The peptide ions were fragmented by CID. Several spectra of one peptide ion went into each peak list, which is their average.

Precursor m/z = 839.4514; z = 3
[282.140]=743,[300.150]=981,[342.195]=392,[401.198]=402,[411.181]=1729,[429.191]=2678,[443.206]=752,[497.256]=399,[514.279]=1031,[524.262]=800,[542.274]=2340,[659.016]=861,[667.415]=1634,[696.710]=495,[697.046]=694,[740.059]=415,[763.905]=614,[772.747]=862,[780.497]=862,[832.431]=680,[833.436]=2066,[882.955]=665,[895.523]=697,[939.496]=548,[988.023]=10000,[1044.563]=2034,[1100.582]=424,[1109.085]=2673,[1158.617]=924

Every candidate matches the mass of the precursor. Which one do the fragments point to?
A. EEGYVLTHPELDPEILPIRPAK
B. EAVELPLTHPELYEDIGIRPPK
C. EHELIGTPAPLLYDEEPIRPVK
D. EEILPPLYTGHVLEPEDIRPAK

B
Looking at matched b and y ions, we get 0 for A, 14 for B, 1 for C and 0 for D.

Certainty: high
Fragment ions: b3-H2O 282.140, b3 300.150, int. VEL 342.195, a4 401.198, b4-H2O 411.181, b4 429.191, a5 514.279, b5-H2O 524.262, b5 542.274, y6 667.415, y13²⁺ 763.905, y20³⁺ 772.747, y7 780.497, y14²⁺ 832.431, p-H2O³⁺ 833.436, y15²⁺ 882.955, y8 895.523, y16²⁺ 939.496, y17²⁺ 988.023, y18²⁺ 1044.563, y19²⁺ 1109.085, y20²⁺ 1158.617